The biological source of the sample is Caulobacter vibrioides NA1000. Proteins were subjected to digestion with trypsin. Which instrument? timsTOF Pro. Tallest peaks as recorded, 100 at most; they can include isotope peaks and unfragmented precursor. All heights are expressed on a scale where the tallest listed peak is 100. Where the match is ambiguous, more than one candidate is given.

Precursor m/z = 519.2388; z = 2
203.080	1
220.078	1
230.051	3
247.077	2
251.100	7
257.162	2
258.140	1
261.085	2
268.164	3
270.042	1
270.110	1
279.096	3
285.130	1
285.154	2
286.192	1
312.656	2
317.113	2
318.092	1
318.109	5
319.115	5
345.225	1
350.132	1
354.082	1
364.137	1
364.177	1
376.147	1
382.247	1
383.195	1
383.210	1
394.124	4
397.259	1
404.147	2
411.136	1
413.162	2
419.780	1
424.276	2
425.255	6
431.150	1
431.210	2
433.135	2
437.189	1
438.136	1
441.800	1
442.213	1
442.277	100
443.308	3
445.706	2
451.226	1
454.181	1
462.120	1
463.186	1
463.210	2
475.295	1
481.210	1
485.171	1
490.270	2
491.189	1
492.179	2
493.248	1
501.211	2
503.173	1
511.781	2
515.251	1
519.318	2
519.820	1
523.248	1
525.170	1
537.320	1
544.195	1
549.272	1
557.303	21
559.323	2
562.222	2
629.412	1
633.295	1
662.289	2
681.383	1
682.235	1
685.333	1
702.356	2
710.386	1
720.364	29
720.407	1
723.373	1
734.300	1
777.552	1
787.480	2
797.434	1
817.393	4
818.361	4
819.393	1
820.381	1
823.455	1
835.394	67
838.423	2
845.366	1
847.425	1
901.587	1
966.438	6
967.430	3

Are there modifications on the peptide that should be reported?
Negative.

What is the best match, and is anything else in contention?
#1 AMDYDPAVR (confident, 99%)

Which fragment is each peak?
{"251.100": "DY-CO internal", "257.162": "y2-NH3", "268.164": "PAV internal", "279.096": "DY internal", "318.109": "b3", "345.225": "y3", "376.147": "YDP internal", "383.195": "DPAV internal", "394.124": "DYD internal", "425.255": "y4-NH3", "442.277": "y4", "557.303": "y5", "702.356": "y6-H2O", "720.364": "y6", "818.361": "y7-NH3", "835.394": "y7", "966.438": "y8"}